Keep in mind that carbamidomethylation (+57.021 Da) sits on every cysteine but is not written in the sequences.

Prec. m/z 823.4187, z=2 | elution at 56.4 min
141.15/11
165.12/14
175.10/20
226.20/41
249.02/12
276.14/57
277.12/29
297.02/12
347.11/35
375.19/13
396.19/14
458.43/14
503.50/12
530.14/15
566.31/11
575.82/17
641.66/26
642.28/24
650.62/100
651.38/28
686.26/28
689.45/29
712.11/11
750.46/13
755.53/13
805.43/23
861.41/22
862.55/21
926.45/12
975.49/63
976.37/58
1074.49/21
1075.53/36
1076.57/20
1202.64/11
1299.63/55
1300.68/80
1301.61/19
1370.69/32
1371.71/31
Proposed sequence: FQAPQVNGDSVQTVR (0.99)
PTMs: none
Theoretical neutral mass: 1644.8220 Da
Precursor mass error: +0.5 ppm
Explained intensity: 44%
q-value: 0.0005
Neutral mass: 1644.823 Da
Peak annotations: 175.10 = y1 | 276.14 = b2 | 347.11 = b3 | 375.19 = y3 | 650.62 = y12++ | 689.45 = y6 | 861.41 = y8 | 975.49 = y9 | 1074.49 = y10 | 1202.64 = y11 | 1299.63 = y12 | 1370.69 = y13 | 1371.71 = y13 M+1

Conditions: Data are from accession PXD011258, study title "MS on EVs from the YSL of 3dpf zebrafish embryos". The biological material was derived from Danio rerio. Protein digestion was performed with trypsin. Tandem mass spectra were obtained on LTQ Orbitrap by means of HCD fragmentation. Expect fragment mass errors of up to 0.5 m/z.